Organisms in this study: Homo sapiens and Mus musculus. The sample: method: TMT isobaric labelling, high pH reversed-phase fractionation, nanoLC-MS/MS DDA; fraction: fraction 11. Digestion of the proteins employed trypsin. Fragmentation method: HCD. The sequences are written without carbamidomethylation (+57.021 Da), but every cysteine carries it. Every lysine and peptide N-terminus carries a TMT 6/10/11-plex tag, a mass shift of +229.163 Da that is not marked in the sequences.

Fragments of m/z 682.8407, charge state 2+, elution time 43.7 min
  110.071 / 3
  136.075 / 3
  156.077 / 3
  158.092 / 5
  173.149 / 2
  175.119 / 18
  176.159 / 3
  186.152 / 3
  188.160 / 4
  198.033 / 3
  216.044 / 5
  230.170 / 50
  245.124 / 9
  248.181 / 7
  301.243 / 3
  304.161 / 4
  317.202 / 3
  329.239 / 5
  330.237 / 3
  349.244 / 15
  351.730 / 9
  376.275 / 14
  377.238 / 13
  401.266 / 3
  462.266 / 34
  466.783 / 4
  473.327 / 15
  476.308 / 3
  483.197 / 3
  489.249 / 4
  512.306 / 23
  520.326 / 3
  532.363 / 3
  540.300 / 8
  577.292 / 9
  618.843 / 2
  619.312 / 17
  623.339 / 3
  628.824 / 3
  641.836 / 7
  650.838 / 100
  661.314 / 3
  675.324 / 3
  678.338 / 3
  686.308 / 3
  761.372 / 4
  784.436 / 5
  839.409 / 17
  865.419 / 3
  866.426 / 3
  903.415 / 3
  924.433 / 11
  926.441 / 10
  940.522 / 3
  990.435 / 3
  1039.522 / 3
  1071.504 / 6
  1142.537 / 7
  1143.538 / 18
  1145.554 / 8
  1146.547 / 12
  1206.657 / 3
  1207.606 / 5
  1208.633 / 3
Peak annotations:
mz,ion
136.075,imm Y
158.092,y1-NH3
175.119,y1
230.170,tag ion
245.124,y2-NH3
349.244,a1
377.238,b1
462.266,y4
512.306,a2
540.300,b2
577.292,y5
623.339,b3-CH4SO
650.838,parent-CH4SO++
661.314,y6-NH3
678.338,y6
761.372,y7-CH4SO
839.409,b5-CH4SO
903.415,b5
924.433,y8-CH4SO
926.441,b6-CH4SO
990.435,b6
1039.522,b7-CH4SO
Match: FYM(ox)TDSISR (prob. 99%)
Modified residues: oxidation on M3 | Monoisotopic mass: 1363.6645 Da | Cleavages seen: 7 of 8 | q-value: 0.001 | Measured neutral mass: 1363.667 Da | Peptide ends: one end was not made by the enzyme | Order not fixed by the main ion series: I7-S8